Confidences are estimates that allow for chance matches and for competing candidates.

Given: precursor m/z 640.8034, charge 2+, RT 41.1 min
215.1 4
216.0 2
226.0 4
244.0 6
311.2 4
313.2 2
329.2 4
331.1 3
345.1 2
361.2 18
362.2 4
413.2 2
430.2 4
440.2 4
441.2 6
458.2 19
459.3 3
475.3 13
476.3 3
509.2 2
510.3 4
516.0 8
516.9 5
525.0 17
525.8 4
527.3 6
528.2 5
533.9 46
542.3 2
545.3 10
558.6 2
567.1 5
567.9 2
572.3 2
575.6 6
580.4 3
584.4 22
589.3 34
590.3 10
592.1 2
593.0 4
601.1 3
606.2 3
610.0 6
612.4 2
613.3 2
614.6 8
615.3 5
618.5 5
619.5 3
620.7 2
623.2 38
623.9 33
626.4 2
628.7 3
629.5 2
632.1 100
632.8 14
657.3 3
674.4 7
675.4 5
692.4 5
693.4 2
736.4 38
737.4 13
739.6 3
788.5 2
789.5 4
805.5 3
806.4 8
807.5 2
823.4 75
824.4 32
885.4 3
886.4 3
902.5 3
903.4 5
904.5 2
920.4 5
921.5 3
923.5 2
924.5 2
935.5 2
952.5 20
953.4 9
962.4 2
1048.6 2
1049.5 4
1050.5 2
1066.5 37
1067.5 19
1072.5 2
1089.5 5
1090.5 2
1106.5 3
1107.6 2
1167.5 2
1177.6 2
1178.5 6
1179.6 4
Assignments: b2 215.1, b3-H2O 311.2, b3 329.2, y2 361.2, y2 iso1 362.2, a4 430.2, b4-H2O 440.2, b4-NH3 441.2, b4 458.2, b4 iso1 459.3, y3 475.3, y3 iso1 476.3, y8-H2O 2+ 525.0, b5-H2O 527.3, y8 2+ 533.9, b5 545.3, y4-NH3 572.3, y9 2+ 584.4, y4 589.3, y4 iso1 590.3, prec-H2O 2+ 632.1, b6-H2O 674.4, b6 692.4, b6 iso1 693.4, y5 736.4, y5 iso1 737.4, b7-NH3 789.5, y6 823.4, y6 iso1 824.4, b8-H2O 902.5, b8-NH3 903.4, b8-NH3 iso1 904.5, b8 920.4, b8 iso1 921.5, y7 952.5, y7 iso1 953.4, y8-NH3 1049.5, y8-NH3 iso1 1050.5, y8 1066.5, y8 iso1 1067.5, b9-NH3 1089.5, b9-NH3 iso1 1090.5, b9 1106.5, b9 iso1 1107.6, y9 1167.5
Proposed peptide: LTNESFNNWR (confidence 99%)
Theoretical neutral mass: 1279.5945 Da
Precursor mass error: -1.8 ppm
Matched intensity: 71%
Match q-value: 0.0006
From protein: Metal-dependent carboxypeptidase (SAMN02745229_03509, A0A1M6DD44)
Taxon: Butyrivibrio fibrisolvens
Neutral mass: 1279.592 Da
Order not shown by the fragments: none

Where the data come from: Experimental condition: medium: YCFA medium. Proteolytic enzyme: trypsin. The experiment used CID for fragmentation. Fragment m/z values are accurate only to about 0.5.